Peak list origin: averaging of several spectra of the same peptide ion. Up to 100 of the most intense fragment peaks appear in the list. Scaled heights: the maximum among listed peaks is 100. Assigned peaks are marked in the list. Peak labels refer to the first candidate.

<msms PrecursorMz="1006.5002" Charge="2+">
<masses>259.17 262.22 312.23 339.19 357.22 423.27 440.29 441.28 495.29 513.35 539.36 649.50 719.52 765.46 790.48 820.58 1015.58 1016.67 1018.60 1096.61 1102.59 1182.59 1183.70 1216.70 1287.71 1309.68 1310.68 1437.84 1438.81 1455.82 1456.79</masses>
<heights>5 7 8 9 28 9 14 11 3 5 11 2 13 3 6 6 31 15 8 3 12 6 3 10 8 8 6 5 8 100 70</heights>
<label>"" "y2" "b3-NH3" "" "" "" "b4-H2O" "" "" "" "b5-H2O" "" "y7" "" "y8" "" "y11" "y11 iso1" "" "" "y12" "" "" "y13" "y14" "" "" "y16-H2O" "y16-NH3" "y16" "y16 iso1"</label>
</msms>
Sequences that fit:
1) TVQEVPAANSPGAASEAAVDK (prob. 90%)
Modified residues: none
Elemental formula: C84H138N24O33
Calculated mass: 2010.9858 Da
Share of listed intensity explained: 73%
Bonds covered: 8 of 20
Order taken from the database: T1-V5, P6-A7, P11-A13, S15-V19, D20-K21

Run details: The origin of the sample is Zea mays. Which fragmentation method? HCD. Fragments were measured at unit resolution, so match them within 0.5 m/z.